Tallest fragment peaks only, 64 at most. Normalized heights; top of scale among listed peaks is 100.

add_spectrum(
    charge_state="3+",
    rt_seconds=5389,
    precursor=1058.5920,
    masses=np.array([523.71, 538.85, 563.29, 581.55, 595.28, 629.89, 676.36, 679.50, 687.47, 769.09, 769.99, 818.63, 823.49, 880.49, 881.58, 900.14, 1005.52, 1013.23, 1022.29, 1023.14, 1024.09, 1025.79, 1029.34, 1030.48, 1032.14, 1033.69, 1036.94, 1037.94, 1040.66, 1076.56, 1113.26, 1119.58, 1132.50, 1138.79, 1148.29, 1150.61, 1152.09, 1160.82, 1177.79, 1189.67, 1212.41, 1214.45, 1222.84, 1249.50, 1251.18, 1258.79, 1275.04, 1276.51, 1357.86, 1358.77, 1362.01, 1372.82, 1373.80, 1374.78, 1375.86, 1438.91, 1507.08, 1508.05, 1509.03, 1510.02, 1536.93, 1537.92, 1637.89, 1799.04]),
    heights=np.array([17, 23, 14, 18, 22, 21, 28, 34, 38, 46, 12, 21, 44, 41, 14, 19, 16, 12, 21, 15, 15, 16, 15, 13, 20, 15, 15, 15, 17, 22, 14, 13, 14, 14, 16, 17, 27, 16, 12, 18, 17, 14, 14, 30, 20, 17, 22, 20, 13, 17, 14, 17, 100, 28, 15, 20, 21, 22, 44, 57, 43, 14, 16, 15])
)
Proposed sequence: [TMTpro]-EEIFGPVLSVYVYPDDK[TMTpro]YK[TMTpro], almost certain, 99%
Calculated mass: 3172.7518 Da | Mass error: +0.7 ppm | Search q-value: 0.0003 | Source protein: Delta-1-pyrroline-5-carboxylate dehydrogenase, mitochondrial (ALDH4A1, P30038) | Observed mass: 3172.754 Da
Ion assignments: b2 = 563.29, y4++ = 581.55, b3 = 676.36, b10-H2O++ = 679.50, y6++ = 687.47, y7++ = 769.09, y8++ = 818.63, b4 = 823.49, b5 = 880.49, b5 iso1 = 881.58, y9++ = 900.14, y12-H2O++ = 1040.66, b7 = 1076.56, y14-H2O++ = 1138.79, b8 = 1189.67, y6 = 1373.80, y6 iso1 = 1374.78, y7 = 1536.93, y7 iso1 = 1537.92, b12 = 1637.89, y9 = 1799.04

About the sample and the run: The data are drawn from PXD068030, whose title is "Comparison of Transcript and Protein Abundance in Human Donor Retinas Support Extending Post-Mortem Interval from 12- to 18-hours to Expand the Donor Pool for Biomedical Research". The sample was obtained from Homo sapiens. Sample details: material: retina (macular punch inferior to fovea); mixed in multiplex: post-mortem interval 12 h and 18 h, 7 donors; fraction: high pH fraction 32% acetonitrile. Enzyme: trypsin. Peptides were fragmented with CID and the spectra were recorded on Orbitrap Eclipse. Fragment tolerance: 0.5 m/z.